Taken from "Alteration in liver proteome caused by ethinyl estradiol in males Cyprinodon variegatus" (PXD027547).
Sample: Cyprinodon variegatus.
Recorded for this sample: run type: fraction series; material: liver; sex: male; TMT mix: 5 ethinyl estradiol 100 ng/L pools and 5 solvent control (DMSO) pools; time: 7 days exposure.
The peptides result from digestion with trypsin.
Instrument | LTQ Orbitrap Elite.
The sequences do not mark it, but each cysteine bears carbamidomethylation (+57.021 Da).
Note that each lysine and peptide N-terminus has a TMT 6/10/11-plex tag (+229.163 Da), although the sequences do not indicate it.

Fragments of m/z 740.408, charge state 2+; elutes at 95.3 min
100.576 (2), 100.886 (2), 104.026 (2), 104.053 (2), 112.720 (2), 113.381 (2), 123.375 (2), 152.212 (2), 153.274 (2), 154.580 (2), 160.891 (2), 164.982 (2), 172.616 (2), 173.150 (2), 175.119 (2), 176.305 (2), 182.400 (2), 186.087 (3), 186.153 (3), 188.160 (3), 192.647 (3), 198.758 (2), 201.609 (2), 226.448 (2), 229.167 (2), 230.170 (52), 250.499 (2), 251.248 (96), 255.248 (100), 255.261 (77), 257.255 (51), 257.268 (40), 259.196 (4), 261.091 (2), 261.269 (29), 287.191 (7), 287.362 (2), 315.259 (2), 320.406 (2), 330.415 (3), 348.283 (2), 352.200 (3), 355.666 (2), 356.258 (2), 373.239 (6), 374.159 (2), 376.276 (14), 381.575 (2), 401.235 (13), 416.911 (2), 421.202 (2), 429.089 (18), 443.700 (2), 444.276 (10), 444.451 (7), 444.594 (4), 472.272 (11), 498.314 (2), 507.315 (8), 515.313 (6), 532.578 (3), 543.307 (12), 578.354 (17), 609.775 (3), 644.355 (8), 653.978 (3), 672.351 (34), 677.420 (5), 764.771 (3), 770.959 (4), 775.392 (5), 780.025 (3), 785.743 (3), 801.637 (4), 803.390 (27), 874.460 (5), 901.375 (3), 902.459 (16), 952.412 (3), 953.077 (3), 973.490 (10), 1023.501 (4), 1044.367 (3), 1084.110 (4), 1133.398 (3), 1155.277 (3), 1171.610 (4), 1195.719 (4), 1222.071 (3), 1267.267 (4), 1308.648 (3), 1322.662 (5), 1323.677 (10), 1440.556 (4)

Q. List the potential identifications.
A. GNAAEMVAMK
Match confidence: 99%

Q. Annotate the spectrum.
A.
| m/z | ion |
|---|---|
| 104.053 | imm M |
| 230.170 | cleaved tag |
| 259.196 | a(1) |
| 287.191 | b(1) |
| 373.239 | a(2) |
| 376.276 | y(1) |
| 401.235 | b(2) |
| 444.276 | a(3) |
| 472.272 | b(3) |
| 507.315 | y(2) |
| 515.313 | a(4) |
| 543.307 | b(4) |
| 578.354 | y(3) |
| 644.355 | a(5) |
| 672.351 | b(5) |
| 677.420 | y(4) |
| 775.392 | a(6) |
| 803.390 | b(6) |
| 874.460 | a(7) |
| 902.459 | b(7) |
| 973.490 | b(8) |

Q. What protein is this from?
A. Sec1 family domain containing 1 (A0A3Q2DUM2), residues 179 to 188.

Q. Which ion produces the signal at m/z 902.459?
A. At m/z 902.459: b(7), corresponding to the first 7 residues (GNAAEMV), charge 1+.